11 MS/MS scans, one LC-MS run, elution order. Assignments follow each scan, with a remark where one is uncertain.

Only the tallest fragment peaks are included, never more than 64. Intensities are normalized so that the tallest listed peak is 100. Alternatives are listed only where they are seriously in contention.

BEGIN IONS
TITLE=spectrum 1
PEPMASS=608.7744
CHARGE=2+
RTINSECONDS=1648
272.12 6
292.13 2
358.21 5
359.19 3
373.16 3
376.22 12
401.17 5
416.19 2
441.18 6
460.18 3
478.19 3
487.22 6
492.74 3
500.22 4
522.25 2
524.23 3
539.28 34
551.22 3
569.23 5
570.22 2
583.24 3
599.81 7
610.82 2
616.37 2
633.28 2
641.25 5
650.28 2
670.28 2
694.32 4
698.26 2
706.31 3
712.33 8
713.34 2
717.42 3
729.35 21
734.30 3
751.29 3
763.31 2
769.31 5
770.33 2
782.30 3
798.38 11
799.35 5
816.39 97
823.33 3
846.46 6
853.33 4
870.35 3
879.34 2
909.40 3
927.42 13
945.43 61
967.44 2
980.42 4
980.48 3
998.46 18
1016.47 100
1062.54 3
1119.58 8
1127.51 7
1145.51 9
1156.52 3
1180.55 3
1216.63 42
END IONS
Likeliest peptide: AEAEQQQQER
Posterior probability: 90%
Formula: C47H77N17O21 | Intensity explained: 54% | Measured neutral mass: 1215.534 Da
Matched peaks:
| m/z | ion |
|---|---|
| 1016.47 | y8 |
| 816.39 | y6 |
| 945.43 | y7 |
| 998.46 | y8-H2O |
| 927.42 | y7-H2O |
| 798.38 | y6-H2O |
| 1145.51 | y9 |
| 1127.51 | y9-H2O |
| 272.12 | b3 |
| 401.17 | b4 |
| 500.22 | y8-NH3++ |

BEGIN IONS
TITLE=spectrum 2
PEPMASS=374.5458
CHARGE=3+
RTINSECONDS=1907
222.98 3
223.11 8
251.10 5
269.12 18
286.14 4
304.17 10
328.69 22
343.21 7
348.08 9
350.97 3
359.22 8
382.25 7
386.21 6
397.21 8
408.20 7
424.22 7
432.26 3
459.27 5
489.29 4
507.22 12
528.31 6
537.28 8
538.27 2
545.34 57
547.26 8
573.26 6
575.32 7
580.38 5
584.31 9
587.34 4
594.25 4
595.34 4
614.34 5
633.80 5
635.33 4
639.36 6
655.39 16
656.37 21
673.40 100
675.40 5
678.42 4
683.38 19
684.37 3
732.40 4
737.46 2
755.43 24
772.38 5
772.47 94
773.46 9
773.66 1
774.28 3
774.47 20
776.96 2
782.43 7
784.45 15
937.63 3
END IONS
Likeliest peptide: VSYVQLKER
Posterior probability: 99%
Formula: C50H84N14O15 | Intensity explained: 54% | Measured neutral mass: 1120.616 Da
Matched peaks:
| m/z | ion |
|---|---|
| 673.40 | y5 |
| 772.47 | y6 |
| 545.34 | y4 |
| 755.43 | y6-NH3 |
| 328.69 | y5-NH3++ |
| 656.37 | y5-NH3 |
| 655.39 | y5-H2O |
| 223.11 | int(SY-CO) |
| 528.31 | y4-NH3 |
| 251.10 | int(SY) |
| 432.26 | y3 |

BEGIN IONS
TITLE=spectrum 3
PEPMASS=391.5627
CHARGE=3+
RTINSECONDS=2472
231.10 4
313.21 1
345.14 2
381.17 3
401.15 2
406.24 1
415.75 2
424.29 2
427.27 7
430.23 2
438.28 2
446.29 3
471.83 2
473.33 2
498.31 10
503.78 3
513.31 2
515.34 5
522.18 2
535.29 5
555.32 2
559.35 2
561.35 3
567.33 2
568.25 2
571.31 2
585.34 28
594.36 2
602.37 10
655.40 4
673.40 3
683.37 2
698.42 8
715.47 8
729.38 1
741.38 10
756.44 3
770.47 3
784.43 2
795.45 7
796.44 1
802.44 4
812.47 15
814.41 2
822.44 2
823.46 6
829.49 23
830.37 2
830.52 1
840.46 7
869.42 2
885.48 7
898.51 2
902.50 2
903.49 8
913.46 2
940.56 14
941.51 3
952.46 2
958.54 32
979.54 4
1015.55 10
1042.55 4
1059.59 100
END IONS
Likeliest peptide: LTENLSALRR
Posterior probability: 99%
Formula: C49H89N17O16 | Intensity explained: 62% | Measured neutral mass: 1171.666 Da
Matched peaks:
| m/z | ion |
|---|---|
| 1059.59 | y9 |
| 958.54 | y8 |
| 585.34 | y5-NH3 |
| 829.49 | y7 |
| 812.47 | y7-NH3 |
| 498.31 | y4-NH3 |
| 602.37 | y5 |
| 698.42 | y6-NH3 |
| 715.47 | y6 |
| 427.27 | y3-NH3 |
| 515.34 | y4 |
| 1042.55 | y9-NH3 |
| 231.10 | int(TE) |
| 941.51 | y8-NH3 |
| 571.31 | b5 |
| 345.14 | int(TEN) |
| 729.38 | b7 |

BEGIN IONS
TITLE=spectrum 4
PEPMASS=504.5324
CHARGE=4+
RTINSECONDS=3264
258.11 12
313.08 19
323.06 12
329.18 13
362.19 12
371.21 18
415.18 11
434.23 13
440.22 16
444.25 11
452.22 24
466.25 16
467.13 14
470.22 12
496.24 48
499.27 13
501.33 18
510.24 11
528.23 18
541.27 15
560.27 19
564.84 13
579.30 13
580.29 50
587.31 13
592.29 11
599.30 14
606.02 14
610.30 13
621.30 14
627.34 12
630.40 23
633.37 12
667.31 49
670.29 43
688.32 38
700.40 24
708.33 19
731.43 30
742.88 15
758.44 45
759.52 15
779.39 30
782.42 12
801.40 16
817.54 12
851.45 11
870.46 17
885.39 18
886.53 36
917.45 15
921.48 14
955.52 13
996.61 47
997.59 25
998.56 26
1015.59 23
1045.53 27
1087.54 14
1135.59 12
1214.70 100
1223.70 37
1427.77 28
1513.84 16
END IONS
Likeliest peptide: AEKETELSLQKEQLQLK
Posterior probability: 90%
Formula: C87H151N23O31 | Intensity explained: 24% | Measured neutral mass: 2014.100 Da
Matched peaks:
| m/z | ion |
|---|---|
| 1214.70 | y10 |
| 758.44 | y6 |
| 670.29 | b6-H2O |
| 688.32 | b6 |
| 886.53 | y7 |
| 501.33 | y4 |
| 371.21 | y6-NH3++ |
| 801.40 | b7 |
| 329.18 | b3 |

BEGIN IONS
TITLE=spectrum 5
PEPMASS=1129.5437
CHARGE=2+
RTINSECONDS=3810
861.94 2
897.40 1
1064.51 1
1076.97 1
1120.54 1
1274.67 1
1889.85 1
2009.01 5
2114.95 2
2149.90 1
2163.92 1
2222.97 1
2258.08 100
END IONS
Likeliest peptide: YSPTSPTYSPTSPVYTPTSPK
Posterior probability: 60%
Measured neutral mass: 2257.073 Da
Matched peaks:
| m/z | ion |
|---|---|
| 2258.08 | parent |
| 861.94 | y16++ |
| 897.40 | b8 |
| 1120.54 | parent-H2O++ |
| 1274.67 | y12 |

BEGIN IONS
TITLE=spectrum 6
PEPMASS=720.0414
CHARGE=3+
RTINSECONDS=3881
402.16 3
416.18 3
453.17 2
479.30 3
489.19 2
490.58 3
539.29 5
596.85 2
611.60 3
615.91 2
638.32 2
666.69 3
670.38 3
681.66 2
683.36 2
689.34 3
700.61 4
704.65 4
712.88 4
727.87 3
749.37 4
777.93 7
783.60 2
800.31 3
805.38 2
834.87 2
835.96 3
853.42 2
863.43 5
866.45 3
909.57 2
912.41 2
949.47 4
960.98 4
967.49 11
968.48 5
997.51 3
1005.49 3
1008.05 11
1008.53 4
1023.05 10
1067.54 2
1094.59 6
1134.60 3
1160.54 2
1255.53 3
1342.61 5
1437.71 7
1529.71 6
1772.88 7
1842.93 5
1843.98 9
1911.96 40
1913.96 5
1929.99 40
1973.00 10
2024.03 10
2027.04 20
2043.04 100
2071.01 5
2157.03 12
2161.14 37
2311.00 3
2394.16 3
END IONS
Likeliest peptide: ANESSPKPVGPPPERDIASLP
Posterior probability: 90%
Formula: C94H152N26O32 | Intensity explained: 49% | Measured neutral mass: 2157.102 Da
Matched peaks:
| m/z | ion |
|---|---|
| 2043.04 | b20 |
| 1929.99 | b19 |
| 1911.96 | b19-H2O |
| 967.49 | b10 |
| 1973.00 | y19 |
| 1843.98 | y18 |
| 777.93 | y15-H2O++ |
| 1094.59 | y10 |
| 1842.93 | b18 |
| 539.29 | y10-NH3++ |
| 949.47 | b10-H2O |
| 402.16 | b4 |
| 489.19 | b5 |

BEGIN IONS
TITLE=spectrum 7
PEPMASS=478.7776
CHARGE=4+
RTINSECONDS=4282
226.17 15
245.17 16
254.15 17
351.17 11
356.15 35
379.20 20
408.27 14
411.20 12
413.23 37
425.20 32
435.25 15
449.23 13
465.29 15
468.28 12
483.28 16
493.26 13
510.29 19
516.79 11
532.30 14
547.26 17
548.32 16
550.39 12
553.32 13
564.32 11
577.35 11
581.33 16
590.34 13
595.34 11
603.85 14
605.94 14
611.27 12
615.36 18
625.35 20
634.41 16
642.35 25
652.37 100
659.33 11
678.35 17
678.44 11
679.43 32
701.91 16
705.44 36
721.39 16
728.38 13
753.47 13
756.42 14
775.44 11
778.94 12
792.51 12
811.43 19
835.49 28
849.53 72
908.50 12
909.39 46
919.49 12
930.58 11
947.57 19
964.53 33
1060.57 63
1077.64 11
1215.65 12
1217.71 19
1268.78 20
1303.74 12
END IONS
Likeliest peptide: LLEGPVPEEVGLKGHLPK
Posterior probability: 99%
Formula: C88H146N22O25 | Intensity explained: 34% | Measured neutral mass: 1911.081 Da
Matched peaks:
| m/z | ion |
|---|---|
| 652.37 | y12++ |
| 849.53 | y8 |
| 413.23 | b4 |
| 356.15 | int(PEE) |
| 679.43 | y6 |
| 510.29 | b5 |
| 254.15 | int(GPV) |
| 701.91 | y13++ |
| 435.25 | y12+++ |
| 603.85 | y11++ |
| 468.28 | y13+++ |
| 1215.65 | b12-H2O |
| 792.51 | y7 |
| 1303.74 | y12 |
| 778.94 | y15++ |
| 595.34 | y11-NH3++ |
| 1077.64 | y10 |

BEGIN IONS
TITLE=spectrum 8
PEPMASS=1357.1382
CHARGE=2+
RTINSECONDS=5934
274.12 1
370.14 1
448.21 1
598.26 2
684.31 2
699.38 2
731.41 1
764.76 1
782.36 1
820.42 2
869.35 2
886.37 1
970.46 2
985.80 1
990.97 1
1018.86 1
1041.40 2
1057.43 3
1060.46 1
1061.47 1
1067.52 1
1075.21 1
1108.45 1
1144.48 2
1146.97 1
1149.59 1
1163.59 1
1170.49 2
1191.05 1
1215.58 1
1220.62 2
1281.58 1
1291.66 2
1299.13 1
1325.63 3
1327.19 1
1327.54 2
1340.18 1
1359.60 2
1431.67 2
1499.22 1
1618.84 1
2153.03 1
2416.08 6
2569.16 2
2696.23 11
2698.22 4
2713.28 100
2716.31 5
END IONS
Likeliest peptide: VTNGELLAQYM[Oxidation]ADAASELGPTTPYGK
Posterior probability: 60%
Measured neutral mass: 2712.262 Da
Matched peaks:
| m/z | ion |
|---|---|
| 820.42 | y8 |
| 1291.66 | y13 |
| 1220.62 | y12 |
| 1149.59 | y11 |
| 1299.13 | y25-NH3++ |
| 1191.05 | y23-H2O++ |

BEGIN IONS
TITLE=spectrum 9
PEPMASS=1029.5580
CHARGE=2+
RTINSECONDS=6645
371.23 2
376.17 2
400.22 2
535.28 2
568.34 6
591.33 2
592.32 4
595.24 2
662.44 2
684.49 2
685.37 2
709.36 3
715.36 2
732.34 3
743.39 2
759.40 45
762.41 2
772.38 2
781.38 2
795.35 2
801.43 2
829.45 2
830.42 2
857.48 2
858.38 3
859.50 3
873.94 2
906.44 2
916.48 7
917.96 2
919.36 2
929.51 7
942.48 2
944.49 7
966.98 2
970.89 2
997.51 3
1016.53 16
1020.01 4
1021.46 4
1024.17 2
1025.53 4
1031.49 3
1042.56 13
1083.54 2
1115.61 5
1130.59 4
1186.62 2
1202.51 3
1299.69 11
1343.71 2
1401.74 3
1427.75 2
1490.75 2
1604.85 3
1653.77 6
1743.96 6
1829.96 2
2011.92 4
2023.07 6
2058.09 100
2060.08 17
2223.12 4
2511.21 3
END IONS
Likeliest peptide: VQLNLM[Oxidation]DLVSGIPATQSQK
Posterior probability: 90%
Formula: C88H152N24O30S | Intensity explained: 58% | Measured neutral mass: 2057.101 Da
Matched peaks:
| m/z | ion |
|---|---|
| 2058.09 | parent |
| 759.40 | y7 |
| 1016.53 | y10 |
| 1042.56 | b9 |
| 1299.69 | b12 |
| 929.51 | y9 |
| 568.34 | b5 |
| 1115.61 | y11 |
| 1025.53 | b9-NH3 |
| 1186.62 | b11 |
| 1343.71 | y13 |
| 1490.75 | y14 |
| 830.42 | b7 |

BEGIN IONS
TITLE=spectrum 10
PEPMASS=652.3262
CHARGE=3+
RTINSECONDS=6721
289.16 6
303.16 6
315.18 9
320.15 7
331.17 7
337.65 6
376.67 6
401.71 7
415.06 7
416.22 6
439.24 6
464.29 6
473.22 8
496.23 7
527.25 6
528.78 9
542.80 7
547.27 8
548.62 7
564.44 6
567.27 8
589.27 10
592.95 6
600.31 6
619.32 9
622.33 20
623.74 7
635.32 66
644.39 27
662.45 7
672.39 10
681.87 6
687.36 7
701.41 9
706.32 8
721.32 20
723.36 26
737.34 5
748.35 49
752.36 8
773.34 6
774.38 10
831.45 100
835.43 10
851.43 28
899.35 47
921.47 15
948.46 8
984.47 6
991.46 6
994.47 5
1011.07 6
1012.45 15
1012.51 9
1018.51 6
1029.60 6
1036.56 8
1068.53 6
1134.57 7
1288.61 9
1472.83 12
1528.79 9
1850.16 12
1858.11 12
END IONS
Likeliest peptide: EM[Oxidation]AM[Oxidation]LIAQALQTINYGR
Posterior probability: 90%
Formula: C83H139N23O27S2 | Intensity explained: 23% | Measured neutral mass: 1953.957 Da
Matched peaks:
| m/z | ion |
|---|---|
| 831.45 | y15-NH3++ |
| 851.43 | y7 |
| 622.33 | y5 |
| 721.32 | b6 |
| 991.46 | b9 |
| 303.16 | y5-NH3++ |
| 1018.51 | y9-NH3 |

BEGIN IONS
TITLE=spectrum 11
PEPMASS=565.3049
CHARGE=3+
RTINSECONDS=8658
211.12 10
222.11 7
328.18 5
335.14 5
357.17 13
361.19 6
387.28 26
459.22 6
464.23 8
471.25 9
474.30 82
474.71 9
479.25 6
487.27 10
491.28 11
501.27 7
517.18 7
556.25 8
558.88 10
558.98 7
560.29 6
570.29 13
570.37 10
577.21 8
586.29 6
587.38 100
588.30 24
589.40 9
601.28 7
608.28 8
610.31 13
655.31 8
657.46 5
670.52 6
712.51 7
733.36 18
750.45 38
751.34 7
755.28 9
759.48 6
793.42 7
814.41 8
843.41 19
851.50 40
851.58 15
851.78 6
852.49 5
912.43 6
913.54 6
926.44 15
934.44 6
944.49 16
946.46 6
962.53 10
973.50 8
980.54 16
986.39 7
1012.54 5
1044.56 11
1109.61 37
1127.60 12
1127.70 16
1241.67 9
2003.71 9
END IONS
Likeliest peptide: NLEPLFETYLSVLR
Posterior probability: 99%
Formula: C79H124N18O23 | Intensity explained: 52% | Measured neutral mass: 1692.893 Da
Matched peaks:
| m/z | ion |
|---|---|
| 587.38 | y5 |
| 474.30 | y4 |
| 851.50 | y7 |
| 750.45 | y6 |
| 1109.61 | y9-H2O |
| 387.28 | y3 |
| 588.30 | int(PLFET) |
| 843.41 | b7 |
| 980.54 | y8 |
| 944.49 | b8 |
| 357.17 | b3 |
| 1127.60 | y9 |
| 962.53 | y8-H2O |
| 570.37 | y5-NH3 |

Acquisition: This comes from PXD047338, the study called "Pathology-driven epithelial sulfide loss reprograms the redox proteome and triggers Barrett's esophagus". Sampled organism(s): Homo sapiens. Sample details: material: esophageal biopsy. Enzyme: trypsin. Instrument for these spectra: timsTOF Pro 2.